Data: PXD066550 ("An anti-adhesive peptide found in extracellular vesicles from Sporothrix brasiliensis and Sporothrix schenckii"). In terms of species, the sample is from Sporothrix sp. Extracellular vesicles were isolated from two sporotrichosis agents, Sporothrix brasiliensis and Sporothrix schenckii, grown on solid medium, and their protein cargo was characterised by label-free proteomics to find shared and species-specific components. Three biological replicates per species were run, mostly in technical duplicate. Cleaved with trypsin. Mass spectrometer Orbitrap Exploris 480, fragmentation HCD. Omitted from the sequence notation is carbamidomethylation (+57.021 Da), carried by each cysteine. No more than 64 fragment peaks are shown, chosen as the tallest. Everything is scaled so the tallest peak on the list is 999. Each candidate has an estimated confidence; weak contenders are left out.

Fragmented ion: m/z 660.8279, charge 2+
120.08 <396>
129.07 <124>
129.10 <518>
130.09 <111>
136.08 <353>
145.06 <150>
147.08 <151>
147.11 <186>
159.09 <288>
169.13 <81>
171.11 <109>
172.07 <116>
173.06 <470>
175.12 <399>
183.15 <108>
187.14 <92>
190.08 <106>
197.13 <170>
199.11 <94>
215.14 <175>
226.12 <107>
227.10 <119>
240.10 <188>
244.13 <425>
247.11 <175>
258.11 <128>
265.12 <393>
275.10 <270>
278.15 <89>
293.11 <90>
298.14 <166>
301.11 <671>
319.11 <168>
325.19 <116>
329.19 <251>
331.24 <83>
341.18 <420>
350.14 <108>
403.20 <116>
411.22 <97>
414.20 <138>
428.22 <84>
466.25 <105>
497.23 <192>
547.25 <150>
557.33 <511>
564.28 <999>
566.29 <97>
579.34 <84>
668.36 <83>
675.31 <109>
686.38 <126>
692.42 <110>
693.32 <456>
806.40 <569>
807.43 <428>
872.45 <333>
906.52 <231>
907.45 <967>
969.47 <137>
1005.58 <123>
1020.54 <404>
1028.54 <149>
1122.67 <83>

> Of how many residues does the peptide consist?
A total of 11 residues.

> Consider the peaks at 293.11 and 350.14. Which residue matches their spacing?
Gap of 57.03 observed, consistent with residue mass 57.02 for glycine (G).

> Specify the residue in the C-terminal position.
Lysine, K.

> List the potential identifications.
EYGVWEPEAIK, high

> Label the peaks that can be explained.
- 129.10: y1-H2O
- 557.33: y5
- 265.12: a2
- 136.08: immonium Y
- 872.45: y7
- 159.09: immonium W
- 275.10: b2-H2O
- 147.11: y1
- 298.14: int PEA
- 1028.54: y9
- 686.38: y6
- 130.09: y1-NH3
- 350.14: b3
- 411.22: int PEAI
- 293.11: b2
- 428.22: y7-NH3++
- 331.24: y3
- 668.36: y6-H2O

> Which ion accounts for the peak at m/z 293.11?
m/z 293.11 represents b2, namely the first 2 residues (EY), charge 1+.

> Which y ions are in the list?
y1, y3, y5, y6, y7 and y9.

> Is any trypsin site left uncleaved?
Zero.